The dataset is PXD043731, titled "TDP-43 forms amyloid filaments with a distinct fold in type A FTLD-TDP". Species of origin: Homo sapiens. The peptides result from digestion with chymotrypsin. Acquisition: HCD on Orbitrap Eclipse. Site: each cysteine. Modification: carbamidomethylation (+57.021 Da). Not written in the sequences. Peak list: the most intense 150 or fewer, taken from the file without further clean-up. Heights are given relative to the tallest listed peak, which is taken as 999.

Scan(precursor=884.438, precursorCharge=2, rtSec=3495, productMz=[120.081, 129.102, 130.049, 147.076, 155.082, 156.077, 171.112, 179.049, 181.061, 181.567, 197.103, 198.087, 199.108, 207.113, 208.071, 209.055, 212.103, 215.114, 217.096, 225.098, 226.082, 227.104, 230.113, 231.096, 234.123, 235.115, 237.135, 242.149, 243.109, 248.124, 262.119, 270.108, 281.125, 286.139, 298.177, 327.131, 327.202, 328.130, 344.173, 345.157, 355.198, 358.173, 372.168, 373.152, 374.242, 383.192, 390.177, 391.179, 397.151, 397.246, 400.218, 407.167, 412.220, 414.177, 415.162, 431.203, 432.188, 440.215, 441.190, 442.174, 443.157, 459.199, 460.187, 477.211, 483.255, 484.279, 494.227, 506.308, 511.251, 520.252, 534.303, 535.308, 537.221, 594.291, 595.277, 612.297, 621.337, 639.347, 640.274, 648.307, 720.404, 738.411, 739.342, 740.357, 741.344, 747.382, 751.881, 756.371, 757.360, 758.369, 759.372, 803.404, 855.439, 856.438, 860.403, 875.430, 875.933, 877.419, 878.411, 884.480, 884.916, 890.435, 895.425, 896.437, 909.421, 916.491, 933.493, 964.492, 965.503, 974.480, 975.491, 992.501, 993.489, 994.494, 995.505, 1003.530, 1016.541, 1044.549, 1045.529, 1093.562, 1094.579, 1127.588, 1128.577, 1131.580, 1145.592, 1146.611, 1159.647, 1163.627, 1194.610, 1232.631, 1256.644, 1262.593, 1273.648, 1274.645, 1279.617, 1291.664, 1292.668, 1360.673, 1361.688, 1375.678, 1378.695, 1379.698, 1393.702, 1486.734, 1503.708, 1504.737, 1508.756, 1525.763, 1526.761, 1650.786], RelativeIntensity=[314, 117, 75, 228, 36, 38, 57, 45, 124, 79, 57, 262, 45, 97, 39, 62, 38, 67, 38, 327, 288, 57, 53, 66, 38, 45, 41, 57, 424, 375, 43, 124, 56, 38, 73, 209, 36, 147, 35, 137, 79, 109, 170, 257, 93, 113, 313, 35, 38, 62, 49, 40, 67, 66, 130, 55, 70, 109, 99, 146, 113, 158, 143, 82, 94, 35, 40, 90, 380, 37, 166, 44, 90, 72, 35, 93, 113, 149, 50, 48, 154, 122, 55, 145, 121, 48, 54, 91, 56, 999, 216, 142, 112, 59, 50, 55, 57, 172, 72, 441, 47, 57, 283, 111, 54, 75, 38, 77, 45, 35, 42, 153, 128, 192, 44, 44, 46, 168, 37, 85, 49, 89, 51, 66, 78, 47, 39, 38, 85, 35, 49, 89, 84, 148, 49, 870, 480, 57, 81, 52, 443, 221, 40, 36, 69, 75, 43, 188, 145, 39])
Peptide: QNFSPTVVHPGDLQTQ (confidence 99%)
PTMs: none; Formula: C77H118N22O26; Calculated mass: 1766.8588 Da; Explained intensity: 62%; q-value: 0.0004; Taxon: Homo sapiens
Labelled peaks: 758.369 = y(7) | 1291.664 = y(12) | 1292.668 = y(12) isotope | 1378.695 = y(13) | 243.109 = b(2) | 511.251 = PGDLQ internal | 248.124 = y(2) | 225.098 = b(2)-H2O | 120.081 = imm(F) | 390.177 = b(3) | 226.082 = b(2)-NH3 | 895.425 = y(8) | 373.152 = b(3)-NH3 | 147.076 = y(1) | 1379.698 = y(13) isotope | 759.372 = y(7) isotope | 994.494 = y(9) | 1525.763 = y(14) | 877.419 = y(8)-H2O | 372.168 = b(3)-H2O | 534.303 = PTVVH internal | 459.199 = b(4)-H2O | 992.501 = b(9)-H2O | 1274.645 = y(12)-NH3 | 1526.761 = y(14) isotope | 740.357 = y(7)-H2O | 460.187 = b(4)-NH3 | 270.108 = PGD internal | 741.344 = y(7)-NH3 | 383.192 = PGDL internal | 855.439 = b(8)-H2O | 896.437 = y(8) isotope | 358.173 = y(3)-H2O | 612.297 = PGDLQT internal | 756.371 = b(7)-H2O | 1093.562 = y(10) | 1194.610 = y(11) | 1273.648 = y(12)-H2O | 477.211 = b(4) | 1361.688 = y(13)-H2O isotope | 130.049 = y(1)-NH3 | 298.177 = PTV internal | 1503.708 = b(14)-NH3 | 215.114 = a(2) | 231.096 = y(2)-NH3 | 397.246 = PTVV internal | 856.438 = b(8)-H2O isotope | 171.112 = PT-CO internal | 875.933 = p-H2O 2+ isotope | 242.149 = LQ internal | 1360.673 = y(13)-H2O | 875.430 = p-H2O 2+ | 230.113 = y(2)-H2O | 1279.617 = b(12) | 199.108 = PT internal | 535.308 = PTVVH internal isotope | 995.505 = y(9) isotope | 262.119 = NF internal | 237.135 = VH internal | 407.167 = HPGD internal | 286.139 = SPT internal | 234.123 = NF-CO internal | 155.082 = PG internal | 391.179 = b(3) isotope